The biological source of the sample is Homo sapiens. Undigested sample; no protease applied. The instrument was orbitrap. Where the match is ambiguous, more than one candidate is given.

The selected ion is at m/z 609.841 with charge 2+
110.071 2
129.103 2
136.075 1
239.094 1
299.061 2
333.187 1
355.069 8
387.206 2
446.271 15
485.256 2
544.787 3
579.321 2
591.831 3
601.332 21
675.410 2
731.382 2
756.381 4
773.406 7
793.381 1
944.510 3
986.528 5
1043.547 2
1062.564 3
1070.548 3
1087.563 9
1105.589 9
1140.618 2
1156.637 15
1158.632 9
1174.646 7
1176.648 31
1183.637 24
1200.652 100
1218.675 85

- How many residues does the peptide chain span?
  10 residues in total.

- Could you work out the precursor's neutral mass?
  Using (m/z − 1.00728) × 2, the mass is 1217.667 Da.

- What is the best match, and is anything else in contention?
  RIRMTDGRTL
Estimated confidence: confident, 99%
Next best: -

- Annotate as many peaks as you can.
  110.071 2 unknown
129.103 2 unknown
136.075 1 unknown
239.094 1 unknown
299.061 2 unknown
333.187 1 unknown
355.069 8 unknown
387.206 2 b6 2+
446.271 15 y4
485.256 2 b8-NH3 2+
544.787 3 unknown
579.321 2 unknown
591.831 3 unknown
601.332 21 precursor-NH3 2+
675.410 2 unknown
731.382 2 unknown
756.381 4 b6-NH3
773.406 7 b6
793.381 1 y7
944.510 3 unknown
986.528 5 b8
1043.547 2 unknown
1062.564 3 y9
1070.548 3 b9-NH3
1087.563 9 b9
1105.589 9 unknown
1140.618 2 unknown
1156.637 15 unknown
1158.632 9 unknown
1174.646 7 unknown
1176.648 31 unknown
1183.637 24 unknown
1200.652 100 unknown
1218.675 85 precursor

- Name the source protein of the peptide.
  N-alpha-acetyltransferase 38, NatC auxiliary subunit (NAA38, Q9BRA0), residues 54 to 63.

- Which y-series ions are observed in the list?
  y4, y7 and y9.